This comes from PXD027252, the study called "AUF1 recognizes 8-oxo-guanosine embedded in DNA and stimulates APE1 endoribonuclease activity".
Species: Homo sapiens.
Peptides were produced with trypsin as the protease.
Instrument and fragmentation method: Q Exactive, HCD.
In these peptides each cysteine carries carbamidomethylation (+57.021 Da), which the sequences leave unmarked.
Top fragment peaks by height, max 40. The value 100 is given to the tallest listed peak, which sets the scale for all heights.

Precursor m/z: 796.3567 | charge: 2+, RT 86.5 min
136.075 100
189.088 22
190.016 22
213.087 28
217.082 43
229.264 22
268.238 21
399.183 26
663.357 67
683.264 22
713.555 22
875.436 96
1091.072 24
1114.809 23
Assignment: SEYSSYPDINFNR
Assignment confidence: 90%
Other candidates: none found
Mods: none
Formula: C70H98N18O25
Calculated monoisotopic mass: 1590.6951 Da
Precursor mass error: +2.4 ppm
Share of listed intensity explained: 66%
Bond coverage: 3 of 12
Source protein: Poly(ADP-ribose) glycohydrolase (PARG, Q86W56)
Position in protein: 651-663
Taxon: Homo sapiens
Precursor neutral mass: 1590.699 Da
Fragment assignments:
136.08: imm Y
875.44: y7
663.36: y5
217.08: b2
213.09: int(PD)
189.09: a2